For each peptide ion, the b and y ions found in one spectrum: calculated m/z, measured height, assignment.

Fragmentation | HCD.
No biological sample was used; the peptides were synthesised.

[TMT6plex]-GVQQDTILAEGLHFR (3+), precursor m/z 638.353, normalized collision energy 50
```
1. 175.119[31] <y1>
2. 230.127[4] <y3++>
3. 287.192[47] <b1>
4. 322.187[16] <y2>
5. 386.260[100] <b2>
6. 459.246[8] <y3>
7. 514.319[60] <b3>
8. 572.330[2] <y4>
9. 629.352[13] <y5>
10. 642.377[12] <b4>
11. 757.404[43] <b5>
12. 758.394[26] <y6>
13. 829.432[9] <y7>
14. 858.452[9] <b6>
15. 942.516[5] <y8>
16. 971.536[1] <b7>
```

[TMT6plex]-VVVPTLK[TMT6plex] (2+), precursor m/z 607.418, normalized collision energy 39
```
1. 329.239[66] <b1>
2. 344.234[2] <y4++>
3. 376.276[29] <y1>
4. 428.307[88] <b2>
5. 489.360[13] <y2>
6. 527.375[71] <b3>
7. 590.407[6] <y3>
8. 687.460[100] <y4>
9. 725.476[3] <b5>
10. 786.529[18] <y5>
11. 838.560[2] <b6>
12. 885.597[15] <y6>
```

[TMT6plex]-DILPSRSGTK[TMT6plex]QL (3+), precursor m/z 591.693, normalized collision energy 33
```
1. 345.197[67] <b1>
2. 456.279[33] <b6++>
3. 571.365[100] <b3>
4. 601.856[33] <y9++>
5. 714.940[67] <y11++>
```

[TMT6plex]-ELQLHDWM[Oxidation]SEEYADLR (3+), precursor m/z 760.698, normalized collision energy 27
```
1. 175.119[8] <y1>
2. 288.203[100] <y2>
3. 403.230[3] <y3>
4. 425.753[19] <b5++>
5. 474.267[5] <y4>
6. 483.266[68] <b6++>
7. 576.306[16] <b7++>
8. 600.355[14] <b3>
9. 637.330[8] <y5>
10. 649.824[24] <b8++>
11. 693.340[5] <b9++>
12. 713.440[24] <b4>
13. 757.861[11] <b10++>
14. 766.373[8] <y6>
15. 784.328[5] <y12++>
16. 822.382[14] <b11++>
17. 850.498[8] <b5>
18. 895.416[5] <y7>
19. 903.914[5] <b12++>
20. 939.432[3] <b13++>
21. 982.448[19] <y8>
22. 996.946[41] <b14++>
23. 1129.483[8] <y9>
24. 1315.562[3] <y10>
25. 1430.589[5] <y11>
```

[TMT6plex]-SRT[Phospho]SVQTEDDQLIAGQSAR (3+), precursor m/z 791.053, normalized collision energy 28
```
1. 175.119[21] <y1>
2. 237.155[5] <b2++>
3. 246.156[5] <y2>
4. 327.662[55] <b3++>
5. 333.188[6] <y3>
6. 371.178[5] <b4++>
7. 420.713[16] <b5++>
8. 461.247[5] <y4>
9. 484.742[52] <b6++>
10. 518.268[44] <y5>
11. 535.266[8] <b7++>
12. 589.305[100] <y6>
13. 599.787[30] <b8++>
14. 657.300[53] <b9++>
15. 702.389[86] <y7>
16. 714.814[71] <b10++>
17. 778.843[75] <b11++>
18. 815.473[42] <y8>
19. 835.385[65] <b12++>
20. 891.927[23] <b13++>
21. 927.446[11] <b14++>
22. 943.532[50] <y9>
23. 1058.559[33] <y10>
24. 1173.586[16] <y11>
25. 1302.628[12] <y12>
26. 1403.676[19] <y13>
27. 1531.735[9] <y14>
28. 1717.835[13] <y16>
```

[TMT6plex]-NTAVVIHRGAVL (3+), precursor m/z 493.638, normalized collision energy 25
```
1. 132.102[17] <y1>
2. 231.170[9] <y2>
3. 326.698[19] <y6++>
4. 383.240[25] <y7++>
5. 432.774[27] <y8++>
6. 445.261[18] <b2>
7. 482.309[4] <y9++>
8. 482.793[15] <b7++>
9. 515.330[15] <y5>
10. 516.298[57] <b3>
11. 560.843[6] <b8++>
12. 615.366[100] <b4>
13. 624.872[51] <b10++>
14. 652.389[73] <y6>
15. 674.407[61] <b11++>
16. 714.435[58] <b5>
17. 765.473[55] <y7>
18. 827.519[11] <b6>
19. 864.541[27] <y8>
20. 963.610[5] <y9>
```

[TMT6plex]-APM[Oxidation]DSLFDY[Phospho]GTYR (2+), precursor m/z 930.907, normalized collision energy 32
```
1. 175.119[21] <y1>
2. 301.207[100] <b1>
3. 338.182[7] <y2>
4. 398.260[2] <b2>
5. 496.251[4] <y4>
6. 545.295[2] <b3>
7. 660.322[21] <b4>
8. 739.281[52] <y5>
9. 780.807[9] <y12++>
10. 854.308[8] <y6>
11. 860.439[5] <b6>
12. 1001.376[11] <y7>
13. 1007.507[3] <b7>
14. 1114.460[5] <y8>
15. 1122.534[12] <b8>
16. 1201.493[33] <y9>
17. 1316.520[5] <y10>
18. 1560.608[13] <y12>
```

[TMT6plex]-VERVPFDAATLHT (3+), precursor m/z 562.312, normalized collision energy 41
```
1. 120.066[2] <y1>
2. 257.124[24] <y2>
3. 307.695[16] <b3++>
4. 329.239[6] <b1>
5. 357.229[4] <b4++>
6. 370.208[1] <y3>
7. 458.281[8] <b2>
8. 479.290[3] <b6++>
9. 536.803[100] <b7++>
10. 572.322[40] <b8++>
11. 607.840[60] <b9++>
12. 614.382[4] <b3>
13. 658.364[46] <b10++>
14. 713.451[2] <b4>
15. 714.906[8] <b11++>
16. 1072.599[8] <b7>
17. 1214.673[3] <b9>
18. 1315.721[3] <b10>
```

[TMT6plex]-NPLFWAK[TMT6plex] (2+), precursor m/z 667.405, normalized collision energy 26
```
1. 344.213[100] <b1>
2. 376.276[21] <y1>
3. 441.266[4] <b2>
4. 447.313[22] <y2>
5. 495.802[11] <y6++>
6. 554.350[18] <b3>
7. 633.392[29] <y3>
8. 701.418[24] <b4>
9. 780.461[21] <y4>
10. 887.498[17] <b5>
11. 893.545[4] <y5>
12. 958.535[11] <b6>
13. 990.597[97] <y6>
```

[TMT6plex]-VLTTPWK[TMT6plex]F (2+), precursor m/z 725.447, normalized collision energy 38
```
1. 329.239[100] <b1>
2. 403.742[4] <y4++>
3. 442.323[56] <b2>
4. 523.344[32] <y2>
5. 543.370[46] <b3>
6. 642.908[28] <b7++>
7. 644.418[52] <b4>
8. 709.423[10] <y3>
9. 806.476[95] <y4>
10. 907.524[21] <y5>
11. 927.550[6] <b6>
12. 1008.572[21] <y6>
13. 1121.656[27] <y7>
```

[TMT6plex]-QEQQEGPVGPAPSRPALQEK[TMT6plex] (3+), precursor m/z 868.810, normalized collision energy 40
```
1. 358.229[89] <b1>
2. 376.276[100] <y1>
3. 487.271[78] <b2>
4. 505.318[73] <y2>
5. 615.330[63] <b3>
6. 627.872[13] <y9++>
7. 633.377[25] <y3>
8. 711.917[14] <y11++>
9. 740.428[21] <y12++>
10. 743.389[49] <b4>
11. 746.461[16] <y4>
12. 817.498[8] <y5>
13. 838.488[17] <y14++>
14. 845.939[8] <b14++>
15. 866.999[31] <y15++>
16. 872.431[48] <b5>
17. 914.551[66] <y6>
18. 929.453[63] <b6>
19. 986.526[7] <b17++>
20. 1026.505[8] <b7>
21. 1115.077[5] <b19++>
22. 1124.100[12] <y19++>
23. 1125.574[15] <b8>
24. 1182.595[18] <b9>
25. 1254.737[11] <y9>
26. 1350.685[10] <b11>
27. 1422.827[13] <y11>
28. 1479.848[17] <y12>
```

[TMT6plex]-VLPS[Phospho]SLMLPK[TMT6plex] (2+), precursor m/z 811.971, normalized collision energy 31
```
1. 329.239[65] <b1>
2. 376.276[15] <y1>
3. 442.323[96] <b2>
4. 473.328[100] <y2>
5. 539.375[2] <b3>
6. 586.413[14] <y3>
7. 717.453[13] <y4>
8. 830.537[4] <y5>
9. 906.490[2] <b6>
10. 917.569[9] <y6>
11. 1037.530[4] <b7>
12. 1150.615[5] <b8>
13. 1181.620[3] <y8>
```